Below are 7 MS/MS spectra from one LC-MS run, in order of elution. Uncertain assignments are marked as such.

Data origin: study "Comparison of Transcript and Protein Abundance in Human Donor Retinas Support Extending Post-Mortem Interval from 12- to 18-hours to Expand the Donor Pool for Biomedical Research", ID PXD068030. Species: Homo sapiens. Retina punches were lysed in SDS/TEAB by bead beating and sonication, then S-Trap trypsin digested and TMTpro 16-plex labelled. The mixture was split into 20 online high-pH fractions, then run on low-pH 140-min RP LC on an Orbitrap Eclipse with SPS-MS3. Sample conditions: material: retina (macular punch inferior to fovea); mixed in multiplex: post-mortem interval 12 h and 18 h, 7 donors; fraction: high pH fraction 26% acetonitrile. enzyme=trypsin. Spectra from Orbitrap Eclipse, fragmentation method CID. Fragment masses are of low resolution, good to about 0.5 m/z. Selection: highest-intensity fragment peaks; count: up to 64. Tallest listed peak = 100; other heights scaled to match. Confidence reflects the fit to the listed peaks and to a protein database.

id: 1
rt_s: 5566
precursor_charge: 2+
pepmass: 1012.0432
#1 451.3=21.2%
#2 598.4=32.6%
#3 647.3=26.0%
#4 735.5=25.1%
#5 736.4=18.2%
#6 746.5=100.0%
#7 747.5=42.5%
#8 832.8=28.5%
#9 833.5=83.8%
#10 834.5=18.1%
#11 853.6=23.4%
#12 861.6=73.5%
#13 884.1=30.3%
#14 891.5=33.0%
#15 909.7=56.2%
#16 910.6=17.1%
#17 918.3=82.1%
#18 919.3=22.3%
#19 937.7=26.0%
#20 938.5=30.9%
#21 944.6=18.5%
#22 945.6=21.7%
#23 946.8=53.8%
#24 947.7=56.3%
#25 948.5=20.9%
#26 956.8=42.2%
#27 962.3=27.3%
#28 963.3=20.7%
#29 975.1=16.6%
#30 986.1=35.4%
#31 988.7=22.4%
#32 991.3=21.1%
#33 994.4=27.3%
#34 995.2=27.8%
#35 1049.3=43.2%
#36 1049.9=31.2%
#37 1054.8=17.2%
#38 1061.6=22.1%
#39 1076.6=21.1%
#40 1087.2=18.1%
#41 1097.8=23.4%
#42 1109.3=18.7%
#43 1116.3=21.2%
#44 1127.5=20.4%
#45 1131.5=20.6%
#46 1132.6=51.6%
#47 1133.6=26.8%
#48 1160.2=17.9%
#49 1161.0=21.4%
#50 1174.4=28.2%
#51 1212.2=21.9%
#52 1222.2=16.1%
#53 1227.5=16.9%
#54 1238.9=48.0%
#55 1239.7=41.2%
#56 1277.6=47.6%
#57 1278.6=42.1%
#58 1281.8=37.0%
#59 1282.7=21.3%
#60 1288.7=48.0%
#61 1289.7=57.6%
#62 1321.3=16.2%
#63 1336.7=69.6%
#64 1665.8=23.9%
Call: (+304.21)-GLTAVSNNAGVDNFGLGL (highly likely, 90%)
Theoretical neutral mass: 2022.0707 Da
Intensity explained: 30%
From protein: Succinyl-CoA:3-ketoacid coenzyme A transferase 1, mitochondrial (OXCT1, P55809)
Protein positions: 84-101
Annotated peaks: 647.3 = b4, 735.5 = y7, 746.5 = b5, 747.5 = b5 M+1, 833.5 = b6, 891.5 = y9, 947.7 = b7, 1061.6 = b8, 1076.6 = y11, 1132.6 = b9, 1133.6 = b9 M+1, 1277.6 = y13, 1278.6 = y13 M+1, 1288.7 = b11

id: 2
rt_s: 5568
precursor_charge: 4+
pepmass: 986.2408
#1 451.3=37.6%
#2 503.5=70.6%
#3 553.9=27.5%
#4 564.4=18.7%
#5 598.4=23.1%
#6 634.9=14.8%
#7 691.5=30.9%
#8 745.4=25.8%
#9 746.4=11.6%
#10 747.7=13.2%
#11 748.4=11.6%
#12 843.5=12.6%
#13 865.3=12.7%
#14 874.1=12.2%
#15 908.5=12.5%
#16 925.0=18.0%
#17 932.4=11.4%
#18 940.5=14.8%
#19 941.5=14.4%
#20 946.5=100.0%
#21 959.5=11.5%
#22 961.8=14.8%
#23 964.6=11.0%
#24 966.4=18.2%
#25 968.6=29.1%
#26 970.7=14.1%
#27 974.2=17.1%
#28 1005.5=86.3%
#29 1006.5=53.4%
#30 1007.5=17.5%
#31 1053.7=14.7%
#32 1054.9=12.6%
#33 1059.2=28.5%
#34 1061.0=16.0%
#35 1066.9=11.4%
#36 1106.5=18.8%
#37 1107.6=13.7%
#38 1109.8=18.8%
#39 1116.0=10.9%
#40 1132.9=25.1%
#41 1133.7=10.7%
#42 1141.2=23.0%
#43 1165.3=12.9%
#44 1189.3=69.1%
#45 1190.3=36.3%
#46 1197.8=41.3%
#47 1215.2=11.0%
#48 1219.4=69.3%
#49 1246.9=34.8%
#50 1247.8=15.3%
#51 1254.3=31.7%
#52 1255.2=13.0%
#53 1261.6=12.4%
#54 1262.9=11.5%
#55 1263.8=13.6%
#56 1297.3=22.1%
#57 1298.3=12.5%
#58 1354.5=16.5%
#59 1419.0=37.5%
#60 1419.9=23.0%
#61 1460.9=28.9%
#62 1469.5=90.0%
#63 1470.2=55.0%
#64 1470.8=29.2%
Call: (+304.21)-ASFEEASN(+0.98)QLINHIEQFLDTNETPYFM(+15.99)K(+304.21) (less likely, 35%); alternatively (+304.21)-ASFEEASNQLIN(+0.98)HIEQFLDTNETPYFM(+15.99)K(+304.21) (less likely, 35%); alternatively other (less likely, 30%)
The doubt is over which residue is modified.
Annotated peaks, taking the likeliest candidate: 451.3 = y1, 503.5 = y5^2+, 553.9 = y6^2+, 598.4 = y2, 745.4 = y3, 746.4 = y3 M+1, 874.1 = b13^2+, 908.5 = y4, 1005.5 = y5, 1006.5 = y5 M+1, 1059.2 = b16^2+, 1106.5 = y6, 1107.6 = y6 M+1, 1132.9 = b17^2+, 1189.3 = b18^2+, 1246.9 = b19^2+, 1297.3 = b20^2+, 1354.5 = b21^2+, 1419.0 = b22^2+, 1469.5 = b23^2+

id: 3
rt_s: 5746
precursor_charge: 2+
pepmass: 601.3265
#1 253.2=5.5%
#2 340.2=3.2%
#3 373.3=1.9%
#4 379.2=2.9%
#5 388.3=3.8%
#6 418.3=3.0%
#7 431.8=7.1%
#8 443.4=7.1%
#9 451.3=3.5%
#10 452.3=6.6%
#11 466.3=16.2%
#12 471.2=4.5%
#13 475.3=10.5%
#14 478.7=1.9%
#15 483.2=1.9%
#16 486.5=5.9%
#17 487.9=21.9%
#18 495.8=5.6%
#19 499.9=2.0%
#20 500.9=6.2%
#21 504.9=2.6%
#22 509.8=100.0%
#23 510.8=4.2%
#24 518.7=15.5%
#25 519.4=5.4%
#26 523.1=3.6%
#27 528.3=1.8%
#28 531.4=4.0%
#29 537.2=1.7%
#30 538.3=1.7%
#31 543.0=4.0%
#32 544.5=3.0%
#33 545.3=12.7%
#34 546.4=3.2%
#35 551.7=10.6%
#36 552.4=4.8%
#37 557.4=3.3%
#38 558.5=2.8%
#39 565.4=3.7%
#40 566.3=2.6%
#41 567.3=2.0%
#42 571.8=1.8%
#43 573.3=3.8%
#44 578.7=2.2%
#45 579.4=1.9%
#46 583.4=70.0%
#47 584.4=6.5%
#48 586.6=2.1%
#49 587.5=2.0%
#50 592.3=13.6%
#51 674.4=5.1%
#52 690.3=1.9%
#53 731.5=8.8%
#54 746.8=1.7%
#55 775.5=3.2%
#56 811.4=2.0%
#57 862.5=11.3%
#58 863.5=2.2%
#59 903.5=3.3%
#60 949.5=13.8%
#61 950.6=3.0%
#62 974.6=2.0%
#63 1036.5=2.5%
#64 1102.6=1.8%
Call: (+304.21)-LLAEMSSF (highly likely, 90%)
Theoretical neutral mass: 1200.6385 Da
Intensity explained: 16%
From protein: Apoptosis inhibitor 5 (API5, Q9BZZ5)
Protein positions: 289-296
Annotated peaks: 253.2 = y2, 340.2 = y3, 418.3 = b1, 471.2 = y4, 531.4 = b2, 592.3 = p-H2O^2+, 731.5 = b4, 862.5 = b5, 863.5 = b5 M+1, 949.5 = b6, 950.6 = b6 M+1, 1036.5 = b7

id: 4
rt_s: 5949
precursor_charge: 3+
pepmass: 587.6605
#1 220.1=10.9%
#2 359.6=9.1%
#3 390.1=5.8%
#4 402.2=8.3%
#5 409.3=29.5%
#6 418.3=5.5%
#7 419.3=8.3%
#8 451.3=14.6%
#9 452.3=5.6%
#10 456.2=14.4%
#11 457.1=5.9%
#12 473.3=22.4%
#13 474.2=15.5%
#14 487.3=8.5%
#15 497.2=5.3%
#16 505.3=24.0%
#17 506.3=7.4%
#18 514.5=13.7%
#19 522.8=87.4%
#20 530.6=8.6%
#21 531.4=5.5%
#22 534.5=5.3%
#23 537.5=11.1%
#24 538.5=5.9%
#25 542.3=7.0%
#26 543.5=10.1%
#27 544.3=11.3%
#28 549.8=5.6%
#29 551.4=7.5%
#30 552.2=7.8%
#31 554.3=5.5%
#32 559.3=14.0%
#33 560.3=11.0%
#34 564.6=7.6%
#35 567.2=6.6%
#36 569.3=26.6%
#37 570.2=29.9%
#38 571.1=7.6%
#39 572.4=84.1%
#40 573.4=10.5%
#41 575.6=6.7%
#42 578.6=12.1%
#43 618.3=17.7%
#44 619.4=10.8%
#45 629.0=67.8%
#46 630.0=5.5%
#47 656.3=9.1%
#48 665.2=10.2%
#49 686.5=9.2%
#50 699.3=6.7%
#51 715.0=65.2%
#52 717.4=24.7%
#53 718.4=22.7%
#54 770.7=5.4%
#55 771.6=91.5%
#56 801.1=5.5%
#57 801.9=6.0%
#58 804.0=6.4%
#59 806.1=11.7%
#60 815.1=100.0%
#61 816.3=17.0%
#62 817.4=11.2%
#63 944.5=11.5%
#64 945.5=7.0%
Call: (+304.21)-DAQVVQVVLDGLSN (highly likely, 90%)
Theoretical neutral mass: 1759.9641 Da
Intensity explained: 57%
From protein: Importin subunit alpha-3 (KPNA4, O00629)
Protein positions: 424-437
Annotated peaks: 220.1 = y2, 390.1 = y4, 473.3 = b2-H2O or b6^2+, 505.3 = y5, 506.3 = y5 M+1, 522.8 = b7^2+, 572.4 = b8^2+, 618.3 = y6, 629.0 = b9^2+, 686.5 = b10^2+, 699.3 = y7-H2O, 715.0 = b11^2+, 717.4 = y7, 771.6 = b12^2+, 806.1 = b13-H2O^2+, 815.1 = b13^2+, 944.5 = y9

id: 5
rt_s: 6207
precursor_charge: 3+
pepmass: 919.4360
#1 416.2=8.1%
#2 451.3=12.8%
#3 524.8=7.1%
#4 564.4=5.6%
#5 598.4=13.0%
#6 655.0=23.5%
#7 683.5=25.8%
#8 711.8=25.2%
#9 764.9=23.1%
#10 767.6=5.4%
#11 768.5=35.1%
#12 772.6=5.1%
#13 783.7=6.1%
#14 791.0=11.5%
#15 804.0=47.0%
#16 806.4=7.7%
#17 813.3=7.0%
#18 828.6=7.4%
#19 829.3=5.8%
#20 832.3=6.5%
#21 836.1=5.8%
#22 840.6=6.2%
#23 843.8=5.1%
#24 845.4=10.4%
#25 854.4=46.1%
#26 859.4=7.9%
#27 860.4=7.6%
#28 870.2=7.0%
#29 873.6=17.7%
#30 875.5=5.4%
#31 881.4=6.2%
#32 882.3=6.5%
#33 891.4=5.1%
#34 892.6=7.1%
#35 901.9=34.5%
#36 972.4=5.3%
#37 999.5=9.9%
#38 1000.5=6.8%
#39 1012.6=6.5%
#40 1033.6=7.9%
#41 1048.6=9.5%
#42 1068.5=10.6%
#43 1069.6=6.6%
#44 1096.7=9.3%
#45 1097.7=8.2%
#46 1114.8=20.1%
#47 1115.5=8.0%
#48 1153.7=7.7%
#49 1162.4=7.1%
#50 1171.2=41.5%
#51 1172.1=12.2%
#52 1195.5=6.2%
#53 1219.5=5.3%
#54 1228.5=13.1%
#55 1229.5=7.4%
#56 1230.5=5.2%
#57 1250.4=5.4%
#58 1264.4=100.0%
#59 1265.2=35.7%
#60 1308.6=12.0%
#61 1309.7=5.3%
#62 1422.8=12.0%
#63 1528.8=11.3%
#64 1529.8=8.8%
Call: (+304.21)-GSGGGDALEFLGYC(+57.02)PQENALWPN (highly likely, 90%)
Theoretical neutral mass: 2755.2873 Da
Intensity explained: 41%
From protein: ABC-type organic anion transporter ABCA8 (ABCA8, O94911)
Protein positions: 1351-1373
Annotated peaks: 416.2 = y3, 598.4 = b10^2+, 655.0 = b11^2+, 683.5 = b12^2+, 764.9 = b13^2+, 806.4 = b7, 836.1 = b14-H2O^2+, 1048.6 = b9, 1068.5 = y9, 1069.6 = y9 M+1, 1114.8 = b19^2+, 1171.2 = b20^2+, 1195.5 = b10, 1228.5 = y10, 1229.5 = y10 M+1, 1264.4 = b21^2+, 1308.6 = b11, 1309.7 = b11 M+1, 1528.8 = b13, 1529.8 = b13 M+1

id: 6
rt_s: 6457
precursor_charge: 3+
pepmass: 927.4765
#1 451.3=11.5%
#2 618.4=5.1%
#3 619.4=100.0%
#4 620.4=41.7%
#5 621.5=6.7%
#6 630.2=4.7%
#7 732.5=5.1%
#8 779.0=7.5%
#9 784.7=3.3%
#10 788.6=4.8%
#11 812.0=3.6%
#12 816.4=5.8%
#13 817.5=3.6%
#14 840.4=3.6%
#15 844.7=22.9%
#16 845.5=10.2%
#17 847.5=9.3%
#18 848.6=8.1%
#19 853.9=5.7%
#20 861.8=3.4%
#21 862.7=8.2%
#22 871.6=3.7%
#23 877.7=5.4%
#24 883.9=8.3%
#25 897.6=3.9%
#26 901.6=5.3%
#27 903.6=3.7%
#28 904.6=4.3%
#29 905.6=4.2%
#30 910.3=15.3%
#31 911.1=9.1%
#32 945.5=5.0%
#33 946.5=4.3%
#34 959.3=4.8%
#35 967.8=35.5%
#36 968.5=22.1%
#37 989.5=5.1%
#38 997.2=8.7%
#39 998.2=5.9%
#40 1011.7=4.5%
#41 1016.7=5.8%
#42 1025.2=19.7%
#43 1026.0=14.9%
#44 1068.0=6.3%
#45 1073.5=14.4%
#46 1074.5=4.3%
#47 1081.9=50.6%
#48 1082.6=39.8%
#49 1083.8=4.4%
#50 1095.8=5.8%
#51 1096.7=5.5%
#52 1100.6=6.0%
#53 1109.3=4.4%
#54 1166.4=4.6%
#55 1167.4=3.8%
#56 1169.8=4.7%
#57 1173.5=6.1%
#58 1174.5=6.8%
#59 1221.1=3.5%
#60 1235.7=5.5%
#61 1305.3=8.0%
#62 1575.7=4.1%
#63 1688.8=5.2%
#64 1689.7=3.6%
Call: C(+57.02)GESPVWEEVSNSLLFVDIPAK(+304.21) (almost certain, 99%)
Theoretical neutral mass: 2779.4063 Da
Intensity explained: 51%
From protein: Regucalcin (RGN, Q15493)
Protein positions: 16-37
Annotated peaks: 451.3 = y1, 619.4 = y3, 620.4 = y3 M+1, 630.2 = b6, 732.5 = y4, 779.0 = b14-H2O^2+, 816.4 = b7, 817.5 = b7 M+1, 844.7 = b15^2+, 847.5 = y5, 853.9 = y13^2+, 945.5 = b8, 967.8 = b17^2+, 1025.2 = b18^2+, 1081.9 = b19^2+, 1173.5 = b10, 1174.5 = y18^2+

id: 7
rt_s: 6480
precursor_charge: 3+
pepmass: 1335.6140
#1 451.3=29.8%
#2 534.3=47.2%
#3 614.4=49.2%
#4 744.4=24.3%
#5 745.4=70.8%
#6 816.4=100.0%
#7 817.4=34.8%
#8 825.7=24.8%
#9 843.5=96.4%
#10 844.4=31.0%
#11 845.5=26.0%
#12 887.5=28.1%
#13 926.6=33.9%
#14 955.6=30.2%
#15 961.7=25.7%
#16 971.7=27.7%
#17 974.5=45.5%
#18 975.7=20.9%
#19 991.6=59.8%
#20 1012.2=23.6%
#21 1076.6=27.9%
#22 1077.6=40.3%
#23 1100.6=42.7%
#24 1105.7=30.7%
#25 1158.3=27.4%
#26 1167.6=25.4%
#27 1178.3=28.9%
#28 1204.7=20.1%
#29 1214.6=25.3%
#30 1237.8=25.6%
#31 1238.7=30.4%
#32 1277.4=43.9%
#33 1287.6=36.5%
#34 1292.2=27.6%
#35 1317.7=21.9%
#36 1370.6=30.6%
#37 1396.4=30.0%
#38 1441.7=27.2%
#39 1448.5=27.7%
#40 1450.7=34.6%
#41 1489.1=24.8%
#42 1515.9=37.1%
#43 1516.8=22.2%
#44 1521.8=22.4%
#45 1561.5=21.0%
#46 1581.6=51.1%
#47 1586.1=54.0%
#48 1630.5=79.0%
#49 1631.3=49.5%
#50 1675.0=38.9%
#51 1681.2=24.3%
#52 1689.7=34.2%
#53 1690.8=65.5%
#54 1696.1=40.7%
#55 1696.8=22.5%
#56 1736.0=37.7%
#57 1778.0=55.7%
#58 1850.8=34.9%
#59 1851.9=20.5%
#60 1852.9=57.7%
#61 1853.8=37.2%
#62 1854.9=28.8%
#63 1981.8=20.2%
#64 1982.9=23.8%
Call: (+304.21)-NDPLVQENGC(+57.02)EEYGIMC(+57.02)PMEEVMSAAMYK(+304.21) as its M+1 isotope (highly likely, 85%); alternatively (+304.21)-NDPLVQEN(+0.98)GC(+57.02)EEYGIMC(+57.02)PMEEVMSAAMYK(+304.21) (less likely, 15%)
The 1 Da shift has two readings: isotope or deamidation.
Theoretical neutral mass: 4002.8137 Da
Intensity explained: 63%
From protein: Oxidation resistance protein 1 (OXR1, Q8N573)
Protein positions: 247-275
Annotated peaks, taking the likeliest candidate: 451.3 = y1, 534.3 = b2, 614.4 = y2, 744.4 = b4, 745.4 = y3, 816.4 = y4, 817.4 = y4 M+1, 843.5 = b5, 844.4 = b5 M+1, 887.5 = y5, 955.6 = b14^2+, 971.7 = b6, 974.5 = y6, 975.7 = y6 M+1, 991.6 = y14^2+, 1012.2 = b15^2+, 1076.6 = y16^2+, 1077.6 = b16^2+, 1100.6 = b7, 1105.7 = y7, 1158.3 = y17^2+, 1204.7 = y8, 1214.6 = b8, 1515.9 = b23^2+, 1581.6 = y24^2+, 1630.5 = b26^2+ or y25^2+, 1689.7 = b12, 1690.8 = y12, 1696.1 = b27^2+, 1736.0 = y27^2+, 1850.8 = y13, 1851.9 = y13 M+1, 1852.9 = b13, 1853.8 = b13 M+1, 1981.8 = y14, 1982.9 = y14 M+1